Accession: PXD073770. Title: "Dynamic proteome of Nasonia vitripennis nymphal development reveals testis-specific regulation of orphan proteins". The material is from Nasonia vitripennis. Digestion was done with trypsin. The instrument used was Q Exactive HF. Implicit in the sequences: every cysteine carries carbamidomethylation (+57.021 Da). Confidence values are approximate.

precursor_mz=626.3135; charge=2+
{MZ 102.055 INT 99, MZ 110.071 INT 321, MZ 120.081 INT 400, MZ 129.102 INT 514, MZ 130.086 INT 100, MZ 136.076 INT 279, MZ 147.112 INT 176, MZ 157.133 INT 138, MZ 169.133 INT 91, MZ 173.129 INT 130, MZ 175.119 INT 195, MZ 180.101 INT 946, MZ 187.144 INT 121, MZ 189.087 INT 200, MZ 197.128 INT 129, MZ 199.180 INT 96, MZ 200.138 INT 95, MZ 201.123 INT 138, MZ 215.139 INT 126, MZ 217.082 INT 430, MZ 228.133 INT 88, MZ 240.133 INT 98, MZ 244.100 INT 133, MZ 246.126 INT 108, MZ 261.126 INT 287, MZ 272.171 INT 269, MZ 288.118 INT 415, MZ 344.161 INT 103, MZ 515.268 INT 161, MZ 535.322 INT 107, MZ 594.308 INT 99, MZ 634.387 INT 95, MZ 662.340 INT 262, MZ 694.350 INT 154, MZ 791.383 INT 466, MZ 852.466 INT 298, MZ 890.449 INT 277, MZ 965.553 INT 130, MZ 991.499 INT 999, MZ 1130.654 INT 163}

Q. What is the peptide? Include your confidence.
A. LM[+15.9949]TVEFGWPR
Confidence: very high, 99%

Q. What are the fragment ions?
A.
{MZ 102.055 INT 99 imm(E), MZ 110.071 INT 321 n/a, MZ 120.081 INT 400 imm(F), MZ 129.102 INT 514 n/a, MZ 130.086 INT 100 n/a, MZ 136.076 INT 279 n/a, MZ 147.112 INT 176 n/a, MZ 157.133 INT 138 n/a, MZ 169.133 INT 91 n/a, MZ 173.129 INT 130 n/a, MZ 175.119 INT 195 y1, MZ 180.101 INT 946 n/a, MZ 187.144 INT 121 n/a, MZ 189.087 INT 200 n/a, MZ 197.128 INT 129 b2-CH4SO, MZ 199.180 INT 96 n/a, MZ 200.138 INT 95 n/a, MZ 201.123 INT 138 n/a, MZ 215.139 INT 126 n/a, MZ 217.082 INT 430 n/a, MZ 228.133 INT 88 n/a, MZ 240.133 INT 98 n/a, MZ 244.100 INT 133 n/a, MZ 246.126 INT 108 n/a, MZ 261.126 INT 287 b2, MZ 272.171 INT 269 y2, MZ 288.118 INT 415 n/a, MZ 344.161 INT 103 b3-H2O, MZ 515.268 INT 161 y4, MZ 535.322 INT 107 n/a, MZ 594.308 INT 99 n/a, MZ 634.387 INT 95 n/a, MZ 662.340 INT 262 y5, MZ 694.350 INT 154 n/a, MZ 791.383 INT 466 y6, MZ 852.466 INT 298 n/a, MZ 890.449 INT 277 y7, MZ 965.553 INT 130 n/a, MZ 991.499 INT 999 y8, MZ 1130.654 INT 163 n/a}

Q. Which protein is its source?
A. Pyruvate dehydrogenase E1 component subunit beta (100120848, A0A7M7LM47), residues 287 to 296.

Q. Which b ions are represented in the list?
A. b2.